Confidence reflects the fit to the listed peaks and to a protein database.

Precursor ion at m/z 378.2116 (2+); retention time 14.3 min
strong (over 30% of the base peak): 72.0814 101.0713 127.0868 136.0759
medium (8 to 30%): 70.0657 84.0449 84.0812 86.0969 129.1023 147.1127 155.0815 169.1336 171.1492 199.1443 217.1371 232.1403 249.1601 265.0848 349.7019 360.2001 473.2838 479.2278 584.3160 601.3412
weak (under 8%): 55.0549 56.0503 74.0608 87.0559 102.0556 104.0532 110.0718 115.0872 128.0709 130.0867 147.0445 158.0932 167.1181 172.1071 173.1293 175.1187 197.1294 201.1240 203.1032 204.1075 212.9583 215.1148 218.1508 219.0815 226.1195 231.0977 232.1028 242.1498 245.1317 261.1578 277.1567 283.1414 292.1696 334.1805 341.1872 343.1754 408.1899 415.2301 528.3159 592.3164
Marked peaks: {"175.12": "y1 +R", "232.14": "y2 +G", "360.20": "y3 +Q", "473.28": "y4 +L", "601.34": "y5 +Q", "349.70": "y6++ +P", "155.08": "b2 +GP", "283.14": "b3 +Q", "158.09": "y1-NH3", "215.11": "y2-NH3", "343.18": "y3-NH3", "584.32": "y5-NH3", "341.19": "y6-NH3++", "127.09": "a2", "70.07": "imm. P", "84.04": "imm. Q-NH3", "86.10": "imm. L/I", "101.07": "imm. Q"}
Top hit: GPQLQGR
Confidence: 0.99
Explained intensity: 40%
Bond coverage: 6 of 6
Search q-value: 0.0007
Protein match: Selenocysteine lyase (SCLY, A2VDS1)
Position in protein: 357-363
Order taken from the database: none

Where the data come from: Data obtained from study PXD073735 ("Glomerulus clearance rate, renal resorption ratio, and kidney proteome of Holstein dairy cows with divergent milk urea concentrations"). The sample is from Bos taurus. Digestion of the proteins employed trypsin. Recorded on Q Exactive HF.